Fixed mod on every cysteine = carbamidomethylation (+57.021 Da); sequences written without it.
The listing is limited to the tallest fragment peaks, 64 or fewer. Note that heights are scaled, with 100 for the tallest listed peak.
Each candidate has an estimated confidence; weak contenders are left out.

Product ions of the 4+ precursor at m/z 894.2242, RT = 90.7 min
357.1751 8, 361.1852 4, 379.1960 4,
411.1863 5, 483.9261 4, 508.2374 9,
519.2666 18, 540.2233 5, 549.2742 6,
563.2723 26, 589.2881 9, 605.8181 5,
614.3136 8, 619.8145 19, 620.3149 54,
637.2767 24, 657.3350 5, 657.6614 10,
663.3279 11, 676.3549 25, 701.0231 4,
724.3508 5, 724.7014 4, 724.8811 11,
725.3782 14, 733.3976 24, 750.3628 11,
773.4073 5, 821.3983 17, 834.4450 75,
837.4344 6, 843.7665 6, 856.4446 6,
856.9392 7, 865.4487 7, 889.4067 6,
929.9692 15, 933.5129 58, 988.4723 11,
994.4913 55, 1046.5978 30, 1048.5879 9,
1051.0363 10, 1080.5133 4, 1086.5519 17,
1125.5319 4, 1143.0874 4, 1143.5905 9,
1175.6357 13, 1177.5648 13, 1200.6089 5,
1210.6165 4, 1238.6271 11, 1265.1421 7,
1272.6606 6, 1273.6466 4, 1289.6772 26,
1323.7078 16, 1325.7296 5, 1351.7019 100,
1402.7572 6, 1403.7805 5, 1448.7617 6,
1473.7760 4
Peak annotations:
519.2666,y4
620.3149,y5
733.3976,y6
834.4450,y7
933.5129,y8
1046.5978,y9
1175.6357,y10
1289.6772,y11
1402.7572,y12
889.4067,b8
988.4723,b9
1125.5319,b10
563.2723,b10++
1238.6271,b11
619.8145,b11++
1351.7019,b12
676.3549,b12++
1448.7617,b13
724.8811,b13++
773.4073,b14++
865.4487,b16++
929.9692,b17++
994.4913,b18++
1051.0363,b19++
701.0231,b19+++
1086.5519,b20++
724.7014,b20+++
1143.0874,b21++
1272.6606,y11-NH3
856.4446,b16-H2O++
856.9392,b16-NH3++
1210.6165,a11
1323.7078,a12
357.1751,internal LNE
379.1960,internal PPPS
411.1863,internal PPSE
508.2374,internal PPPSE
540.2233,internal PPSEE
637.2767,internal PPPSEE
725.3782,b13++ isotope
1143.5905,b21++ isotope
Interpretation: SGNTFRPEVHLLPPPSEELALNELVTLTCLAR [very high]
PTMs: only the fixed ones; Elemental formula: C158H257N43O49S; Calculated monoisotopic mass: 3572.8661 Da; Error: +0.4 ppm; Matched intensity: 82%

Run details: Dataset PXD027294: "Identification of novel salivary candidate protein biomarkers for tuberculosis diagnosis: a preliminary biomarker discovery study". The sample was sourced from Homo sapiens. Sample details: material: saliva. Protein digestion was performed with trypsin. Instrument: Q Exactive, HCD.